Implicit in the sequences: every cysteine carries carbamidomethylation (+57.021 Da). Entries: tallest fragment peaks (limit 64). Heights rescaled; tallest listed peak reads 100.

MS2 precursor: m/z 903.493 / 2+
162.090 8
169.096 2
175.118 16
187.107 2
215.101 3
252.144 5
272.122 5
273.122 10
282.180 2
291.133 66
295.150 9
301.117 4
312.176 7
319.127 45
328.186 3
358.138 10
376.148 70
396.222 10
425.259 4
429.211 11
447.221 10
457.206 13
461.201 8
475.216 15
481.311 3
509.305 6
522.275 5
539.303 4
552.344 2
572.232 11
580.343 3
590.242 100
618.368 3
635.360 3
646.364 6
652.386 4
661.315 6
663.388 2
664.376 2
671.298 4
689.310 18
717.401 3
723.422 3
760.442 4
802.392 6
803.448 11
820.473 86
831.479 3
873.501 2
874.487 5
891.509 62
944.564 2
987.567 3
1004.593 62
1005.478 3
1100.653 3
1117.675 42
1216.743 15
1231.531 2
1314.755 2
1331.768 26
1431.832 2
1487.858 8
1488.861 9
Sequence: (+26.02)-EYGVDVLLAPALNIHR [highly likely, 90%]
Mods: an acetaldehyde adduct on the N-terminus
Bonds covered: 14 of 15
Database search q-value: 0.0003
Protein: Candidate beta-glucosidase Glycoside hydrolase family 3 (Fjoh_3392, A5FEF5)
Location: 178-193
Protein's organism: Flavobacterium johnsoniae
Observed mass: 1804.971 Da
Order not fixed by the main ion series: E1-Y2
Ion assignments:
162.090 8 unknown
169.096 2 AP internal
175.118 16 y(1)
187.107 2 VD-CO internal
215.101 3 VD internal
252.144 5 unknown
272.122 5 GVD internal
273.122 10 unknown
282.180 2 LAP internal
291.133 66 a(2)
295.150 9 y(2)-NH3
301.117 4 b(2)-H2O
312.176 7 y(2)
319.127 45 b(2)
328.186 3 DVL internal
358.138 10 b(3)-H2O
376.148 70 b(3)
396.222 10 PALN internal
425.259 4 y(3)
429.211 11 unknown
447.221 10 a(4)
457.206 13 b(4)-H2O
461.201 8 unknown
475.216 15 b(4)
481.311 3 unknown
509.305 6 PALNI internal
522.275 5 y(4)-NH3
539.303 4 y(4)
552.344 2 unknown
572.232 11 b(5)-H2O
580.343 3 unknown
590.242 100 b(5)
618.368 3 unknown
635.360 3 y(5)-NH3
646.364 6 PALNIH internal
652.386 4 y(5)
661.315 6 a(6)
663.388 2 unknown
664.376 2 unknown
671.298 4 b(6)-H2O
689.310 18 b(6)
717.401 3 unknown
723.422 3 y(6)
760.442 4 unknown
802.392 6 b(7)
803.448 11 y(7)-NH3
820.473 86 y(7)
831.479 3 unknown
873.501 2 unknown
874.487 5 y(8)-NH3
891.509 62 y(8)
944.564 2 unknown
987.567 3 y(9)-NH3
1004.593 62 y(9)
1005.478 3 unknown
1100.653 3 y(10)-NH3
1117.675 42 y(10)
1216.743 15 y(11)
1231.531 2 unknown
1314.755 2 y(12)-NH3
1331.768 26 y(12)
1431.832 2 unknown
1487.858 8 y(14)
1488.861 9 y(14) 13C

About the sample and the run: This sample is of Flavobacterium johnsoniae UW101 origin. Recorded for this sample: strain: UW101; material: soluble fraction; extract: SDS-PAGE gel bands, trypsin digest. The protein sample was treated with trypsin for digestion. The instrument used was Orbitrap Fusion Lumos.